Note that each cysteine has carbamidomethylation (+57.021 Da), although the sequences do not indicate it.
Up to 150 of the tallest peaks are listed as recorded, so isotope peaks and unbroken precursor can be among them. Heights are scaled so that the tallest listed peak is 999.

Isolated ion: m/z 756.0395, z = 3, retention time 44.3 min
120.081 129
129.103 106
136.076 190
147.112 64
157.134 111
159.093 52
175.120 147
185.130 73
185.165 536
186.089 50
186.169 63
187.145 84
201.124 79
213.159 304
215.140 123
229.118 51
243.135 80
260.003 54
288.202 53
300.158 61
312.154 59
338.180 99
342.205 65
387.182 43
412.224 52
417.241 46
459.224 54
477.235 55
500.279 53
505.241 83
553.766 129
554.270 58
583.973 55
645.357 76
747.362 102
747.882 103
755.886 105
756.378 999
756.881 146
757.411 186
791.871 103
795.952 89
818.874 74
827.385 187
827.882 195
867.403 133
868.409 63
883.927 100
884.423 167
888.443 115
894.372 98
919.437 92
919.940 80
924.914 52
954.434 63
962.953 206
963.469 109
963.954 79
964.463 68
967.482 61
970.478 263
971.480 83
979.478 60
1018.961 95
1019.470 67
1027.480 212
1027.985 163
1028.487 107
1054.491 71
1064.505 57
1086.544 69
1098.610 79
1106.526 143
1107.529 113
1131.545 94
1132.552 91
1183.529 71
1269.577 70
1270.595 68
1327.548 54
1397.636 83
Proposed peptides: unidentified
Observed mass: 2265.097 Da

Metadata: Conditions of this sample: organism: Turritopsis sp; material: early stolon; treatment: mechanical injury. Proteins were digested with trypsin. For these measurements the instrument was LTQ Orbitrap and fragmentation was done by HCD.